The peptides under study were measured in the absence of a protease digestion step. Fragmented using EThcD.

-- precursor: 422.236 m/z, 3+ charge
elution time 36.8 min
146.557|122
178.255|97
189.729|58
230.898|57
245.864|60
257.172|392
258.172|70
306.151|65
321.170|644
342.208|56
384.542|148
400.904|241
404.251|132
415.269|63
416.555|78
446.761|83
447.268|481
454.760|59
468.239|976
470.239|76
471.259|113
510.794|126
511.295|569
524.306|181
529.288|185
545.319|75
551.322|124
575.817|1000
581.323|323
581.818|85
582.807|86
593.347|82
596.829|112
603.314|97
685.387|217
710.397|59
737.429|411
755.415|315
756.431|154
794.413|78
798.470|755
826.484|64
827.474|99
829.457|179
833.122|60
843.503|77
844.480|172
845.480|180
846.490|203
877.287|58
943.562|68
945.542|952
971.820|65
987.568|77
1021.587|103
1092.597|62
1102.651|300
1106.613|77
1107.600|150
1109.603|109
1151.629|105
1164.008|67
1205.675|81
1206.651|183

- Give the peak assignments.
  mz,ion
529.288,z4
685.387,z5 +R
798.470,z6 +L
945.542,z7 +F
551.322,z8++ +R
321.170,c2 +M[Oxidation]R
468.239,c3 +F
581.323,c4 +L
737.429,c5 +R
447.268,c6++ +R
1021.587,c7 +Q
511.295,c7++
575.817,c8++ +E
1102.651,z8+H
400.904,precursor-CH4SO+++
416.555,precursor-NH3+++

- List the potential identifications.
  M[Oxidation]RFLRRQEL
ID confidence: firm
Next best: nothing close

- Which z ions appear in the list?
  z4, z5, z6, z7 and z8.

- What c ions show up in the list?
  c2, c3, c4, c5, c6, c7 and c8.

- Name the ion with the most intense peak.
  Peak m/z 575.817 -> c8++: the first 8 residues (MRFLRRQE), charge 2+.

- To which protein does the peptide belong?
  Serine/threonine-protein kinase 10 (STK10, O94804), residues 558 to 566.